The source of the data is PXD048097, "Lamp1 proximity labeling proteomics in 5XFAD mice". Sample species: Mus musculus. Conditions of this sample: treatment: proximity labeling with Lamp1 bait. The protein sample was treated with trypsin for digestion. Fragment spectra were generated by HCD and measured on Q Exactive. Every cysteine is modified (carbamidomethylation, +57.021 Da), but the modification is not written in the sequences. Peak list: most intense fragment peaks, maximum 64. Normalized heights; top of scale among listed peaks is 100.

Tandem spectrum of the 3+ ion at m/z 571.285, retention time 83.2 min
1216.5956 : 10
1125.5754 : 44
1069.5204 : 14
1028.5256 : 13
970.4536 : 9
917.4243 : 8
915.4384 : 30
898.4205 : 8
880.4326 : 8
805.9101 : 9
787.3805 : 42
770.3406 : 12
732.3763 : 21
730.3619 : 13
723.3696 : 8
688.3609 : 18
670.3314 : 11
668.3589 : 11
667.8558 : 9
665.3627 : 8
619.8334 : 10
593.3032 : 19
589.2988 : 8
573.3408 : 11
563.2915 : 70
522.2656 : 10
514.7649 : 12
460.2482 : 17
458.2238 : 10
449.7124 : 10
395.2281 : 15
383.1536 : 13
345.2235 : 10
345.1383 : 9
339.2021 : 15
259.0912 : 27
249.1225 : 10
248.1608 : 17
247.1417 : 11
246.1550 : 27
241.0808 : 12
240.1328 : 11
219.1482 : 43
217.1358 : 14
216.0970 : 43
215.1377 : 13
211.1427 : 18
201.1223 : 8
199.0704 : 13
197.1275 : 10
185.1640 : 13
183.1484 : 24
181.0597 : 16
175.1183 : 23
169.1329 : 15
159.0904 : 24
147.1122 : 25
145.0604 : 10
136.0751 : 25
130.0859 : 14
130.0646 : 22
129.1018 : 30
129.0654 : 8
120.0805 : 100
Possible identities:
1. SQEEIPLQGHAFEAR - 0.99
Share of listed intensity explained: 51%
Organism: Mus musculus
Order not fixed by the main ion series: S1-Q2, F12-E13
Interpreted peaks:
m/z 120.0805: F immonium
m/z 175.1183: y1
m/z 183.1484: internal-IP-CO
m/z 199.0704: b2-NH3
m/z 211.1427: internal-IP
m/z 216.0970: b2
m/z 241.0808: internal-EE-H2O
m/z 246.1550: y2
m/z 259.0912: internal-EE
m/z 339.2021: internal-PLQ
m/z 345.1383: b3
m/z 449.7124: y8-NH3++
m/z 458.2238: y8++
m/z 514.7649: y9++
m/z 522.2656: y4
m/z 563.2915: y10++
m/z 593.3032: y5
m/z 619.8334: y11++
m/z 730.3619: y6
m/z 787.3805: y7
m/z 898.4205: y8-NH3
m/z 915.4384: y8
m/z 1028.5256: y9
m/z 1125.5754: y10